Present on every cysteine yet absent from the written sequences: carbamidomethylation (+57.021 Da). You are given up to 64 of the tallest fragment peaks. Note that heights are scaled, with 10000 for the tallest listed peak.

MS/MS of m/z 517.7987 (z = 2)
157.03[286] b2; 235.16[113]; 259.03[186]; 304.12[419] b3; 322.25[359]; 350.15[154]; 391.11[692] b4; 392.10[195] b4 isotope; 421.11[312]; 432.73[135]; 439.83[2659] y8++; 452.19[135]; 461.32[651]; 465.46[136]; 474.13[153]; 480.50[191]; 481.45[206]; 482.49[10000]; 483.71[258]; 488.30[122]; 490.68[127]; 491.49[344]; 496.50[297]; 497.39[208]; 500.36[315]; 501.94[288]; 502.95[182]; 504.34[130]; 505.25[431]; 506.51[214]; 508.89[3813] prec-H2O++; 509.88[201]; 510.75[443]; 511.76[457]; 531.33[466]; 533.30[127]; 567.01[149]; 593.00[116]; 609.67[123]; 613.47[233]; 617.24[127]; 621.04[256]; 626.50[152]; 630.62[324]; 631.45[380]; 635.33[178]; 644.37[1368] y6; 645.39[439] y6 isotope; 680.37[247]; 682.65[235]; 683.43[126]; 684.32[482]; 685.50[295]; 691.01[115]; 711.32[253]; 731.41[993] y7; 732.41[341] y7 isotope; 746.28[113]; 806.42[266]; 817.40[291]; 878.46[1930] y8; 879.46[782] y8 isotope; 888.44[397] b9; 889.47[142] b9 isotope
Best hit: GVFSPSSIIK
P(correct): 0.99
PTMs: none; Molecular formula: C48H79N11O14; Calculated monoisotopic mass: 1033.5808 Da; Precursor mass error: +2.0 ppm; Explained intensity: 40%; Bond coverage: 4 of 9; Neutral mass: 1033.583 Da

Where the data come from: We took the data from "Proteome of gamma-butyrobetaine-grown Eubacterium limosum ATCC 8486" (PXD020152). Origin (species): Eubacterium limosum. Proteome of Eubacterium limosum grown on gamma-butyrobetaine to identify enzymes for its demethylation. Four biological replicate cultures were analyzed; comparison to lactate-grown cells comes from earlier datasets. Cells lysed (RIPA, urea/thiourea), TCA precipitated, reduced, alkylated, trypsin digested; online 2D LC (high-pH C18 in 8 fractions, then low-pH C18) on Orbitrap Fusion, data-dependent MS/MS. The sample: strain: ATCC 8486; genome: CP019962.1; material: cells; treatment: gamma-butyrobetaine as growth substrate; dose: 50 mM; medium: defined anaerobic low salt medium. Digestion enzyme: trypsin. The mass spectrometer was Orbitrap Fusion. Fragment m/z values are accurate only to about 0.5.